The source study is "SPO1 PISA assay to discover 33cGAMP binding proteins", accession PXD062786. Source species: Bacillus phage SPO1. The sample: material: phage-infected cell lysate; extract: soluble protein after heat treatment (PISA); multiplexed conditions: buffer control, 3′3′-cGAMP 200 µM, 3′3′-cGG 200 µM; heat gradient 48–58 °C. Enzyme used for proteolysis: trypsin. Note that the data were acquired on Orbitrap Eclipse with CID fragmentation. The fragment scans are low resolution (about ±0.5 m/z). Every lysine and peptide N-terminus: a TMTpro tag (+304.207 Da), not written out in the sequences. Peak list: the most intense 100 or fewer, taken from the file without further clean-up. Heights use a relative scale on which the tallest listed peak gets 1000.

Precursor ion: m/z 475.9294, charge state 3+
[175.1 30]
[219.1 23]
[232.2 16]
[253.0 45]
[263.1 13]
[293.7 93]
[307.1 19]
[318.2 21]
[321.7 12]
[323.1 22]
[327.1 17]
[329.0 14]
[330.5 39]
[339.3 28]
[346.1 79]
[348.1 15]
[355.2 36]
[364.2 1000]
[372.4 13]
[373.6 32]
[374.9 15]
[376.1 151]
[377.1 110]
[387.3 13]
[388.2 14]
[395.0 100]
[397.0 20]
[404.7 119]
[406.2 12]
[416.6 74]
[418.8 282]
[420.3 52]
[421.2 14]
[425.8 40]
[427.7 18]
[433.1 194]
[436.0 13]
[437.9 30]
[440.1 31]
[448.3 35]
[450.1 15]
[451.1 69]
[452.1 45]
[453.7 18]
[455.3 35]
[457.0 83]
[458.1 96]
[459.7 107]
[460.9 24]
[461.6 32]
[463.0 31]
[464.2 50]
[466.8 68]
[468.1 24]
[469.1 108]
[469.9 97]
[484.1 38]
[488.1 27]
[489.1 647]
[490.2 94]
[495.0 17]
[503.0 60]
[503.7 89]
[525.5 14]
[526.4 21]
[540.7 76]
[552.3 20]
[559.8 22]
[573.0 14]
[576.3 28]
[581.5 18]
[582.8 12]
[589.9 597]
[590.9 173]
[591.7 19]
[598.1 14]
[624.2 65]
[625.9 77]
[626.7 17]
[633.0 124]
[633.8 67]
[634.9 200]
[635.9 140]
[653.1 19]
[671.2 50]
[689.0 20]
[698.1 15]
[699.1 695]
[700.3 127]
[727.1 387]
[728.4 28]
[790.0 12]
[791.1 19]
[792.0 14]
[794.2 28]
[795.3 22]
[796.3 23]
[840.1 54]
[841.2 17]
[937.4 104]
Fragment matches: [(175.1, "y(1)"), (346.1, "y(3)"), (589.9, "y(5)"), (727.1, "y(6)"), (364.2, "y(6)++"), (840.1, "y(7)"), (937.4, "y(8)"), (469.1, "y(8)++"), (376.1, "b(1)"), (489.1, "b(2)"), (293.7, "b(3)++"), (699.1, "b(4)"), (418.8, "b(5)++"), (540.7, "b(7)++"), (457.0, "y(4)-H2O"), (458.1, "y(4)-NH3"), (490.2, "b(2) isotope"), (590.9, "y(5) isotope"), (700.3, "b(4) isotope"), (841.2, "y(7) isotope")]
Putative peptide: AIPLHDENGR [0.99]
Mods: only the fixed ones | Theoretical neutral mass: 1424.7697 Da | Mass error: -2.3 ppm | Matched intensity: 60% | Bond coverage: 7 of 9 | Observed mass: 1424.766 Da | Residues the ladder does not order: D6-E7, N8-G9